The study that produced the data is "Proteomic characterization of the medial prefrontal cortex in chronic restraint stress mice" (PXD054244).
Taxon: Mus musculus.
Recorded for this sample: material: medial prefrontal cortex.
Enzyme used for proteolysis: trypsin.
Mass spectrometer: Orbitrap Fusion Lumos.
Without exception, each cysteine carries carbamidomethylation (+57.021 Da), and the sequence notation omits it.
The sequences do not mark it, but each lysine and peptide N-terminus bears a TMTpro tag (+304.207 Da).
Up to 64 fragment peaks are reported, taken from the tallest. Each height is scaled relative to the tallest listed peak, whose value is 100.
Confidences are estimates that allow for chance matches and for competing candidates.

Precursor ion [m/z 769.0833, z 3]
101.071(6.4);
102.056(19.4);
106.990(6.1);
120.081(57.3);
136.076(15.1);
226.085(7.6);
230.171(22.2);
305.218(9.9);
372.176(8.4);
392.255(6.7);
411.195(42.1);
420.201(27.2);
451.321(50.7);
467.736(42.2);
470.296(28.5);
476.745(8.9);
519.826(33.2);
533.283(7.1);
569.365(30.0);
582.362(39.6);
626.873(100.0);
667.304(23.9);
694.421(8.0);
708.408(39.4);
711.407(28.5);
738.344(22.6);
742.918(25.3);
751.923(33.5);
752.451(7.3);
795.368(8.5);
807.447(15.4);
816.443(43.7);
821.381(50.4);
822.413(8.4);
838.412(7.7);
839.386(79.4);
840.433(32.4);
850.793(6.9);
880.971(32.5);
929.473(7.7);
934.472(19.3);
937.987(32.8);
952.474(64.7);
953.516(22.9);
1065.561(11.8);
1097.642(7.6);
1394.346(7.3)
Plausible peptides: {"CSDATLLSSLLEEMK": "99%"}
Modified residues: only the fixed ones; Chemical formula: C86[13C]14H171N19[15N]4O33S2; Calculated monoisotopic mass: 2304.2202 Da; Error: +3.4 ppm; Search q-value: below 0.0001; Protein match: AP-3 complex subunit delta-1 (Ap3d1, O54774); Species: Mus musculus; Precursor neutral mass: 2304.228 Da; Stretches of unproven order: C1-D3, S8-E12
Peaks accounted for:
451.321: y1
582.362: y2
711.407: y3
667.304: b3
738.344: b4
839.386: b5
952.474: b6
1065.561: b7
821.381: b5-H2O
934.472: b6-H2O
372.176: int LEE
102.056: imm(E)